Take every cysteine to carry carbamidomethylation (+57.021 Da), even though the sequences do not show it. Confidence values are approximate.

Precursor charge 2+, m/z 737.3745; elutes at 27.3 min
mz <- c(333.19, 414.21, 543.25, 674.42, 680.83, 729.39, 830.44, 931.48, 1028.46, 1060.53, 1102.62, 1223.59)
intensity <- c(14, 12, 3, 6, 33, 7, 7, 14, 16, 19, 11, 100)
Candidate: IHYETTGPEIWK
Reliability: 0.99
Could also be: n/a
PTMs: none; Formula: C69H100N16O20; Calculated monoisotopic mass: 1472.7300 Da; Explained intensity: 93%; Bond coverage: 8 of 11; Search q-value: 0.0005; Observed mass: 1472.734 Da
Fragment assignments: y2 (333.19), b3 (414.21), b4 (543.25), y11(2+) (680.83), y6 (729.39), y7 (830.44), y8 (931.48), b9 (1028.46), y9 (1060.53), y10 (1223.59)

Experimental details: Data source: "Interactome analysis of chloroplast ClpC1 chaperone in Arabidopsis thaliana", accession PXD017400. The specimen is from Arabidopsis thaliana. Protease for the digest: trypsin. Note that the instrument was Q Exactive.